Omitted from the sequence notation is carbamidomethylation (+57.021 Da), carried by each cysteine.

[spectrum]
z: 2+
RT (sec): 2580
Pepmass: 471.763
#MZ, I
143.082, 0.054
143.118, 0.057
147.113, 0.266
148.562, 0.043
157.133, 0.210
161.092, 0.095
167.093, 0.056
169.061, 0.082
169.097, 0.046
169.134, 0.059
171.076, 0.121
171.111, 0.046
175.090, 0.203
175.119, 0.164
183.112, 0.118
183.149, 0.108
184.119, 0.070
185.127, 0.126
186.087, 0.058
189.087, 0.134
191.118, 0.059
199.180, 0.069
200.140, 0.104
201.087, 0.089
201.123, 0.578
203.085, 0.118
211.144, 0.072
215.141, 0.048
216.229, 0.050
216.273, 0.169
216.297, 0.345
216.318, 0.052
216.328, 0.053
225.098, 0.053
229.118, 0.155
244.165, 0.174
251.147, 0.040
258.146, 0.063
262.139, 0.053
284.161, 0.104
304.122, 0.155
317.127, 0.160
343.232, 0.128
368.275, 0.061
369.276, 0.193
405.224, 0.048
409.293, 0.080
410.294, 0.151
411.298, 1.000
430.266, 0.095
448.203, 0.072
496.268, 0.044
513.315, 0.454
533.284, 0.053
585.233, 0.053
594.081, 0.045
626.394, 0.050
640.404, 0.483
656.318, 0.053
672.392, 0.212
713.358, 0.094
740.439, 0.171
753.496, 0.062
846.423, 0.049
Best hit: AMNIPQIR (confidence 0.95)
Formula: C40H71N13O11S
Intensity explained: 15%
Cleavages seen: 4 of 7
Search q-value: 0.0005
Species: Bos taurus
Observed mass: 941.511 Da
Stretches of unproven order: A1-M2, P5-I7
Assigned peaks: y4 513.315 | a2 175.090 | y6 740.439 | y1 175.119 | b3 317.127 | b2 203.085 | y5 626.394

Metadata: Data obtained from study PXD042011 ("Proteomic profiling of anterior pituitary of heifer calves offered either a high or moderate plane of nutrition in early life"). Sample from Bos taurus. Sample conditions: material: anterior pituitary; time: 21 weeks of age. The enzyme used for digestion was trypsin. The measurements used Q Exactive HF as the mass spectrometer and HCD for fragmentation.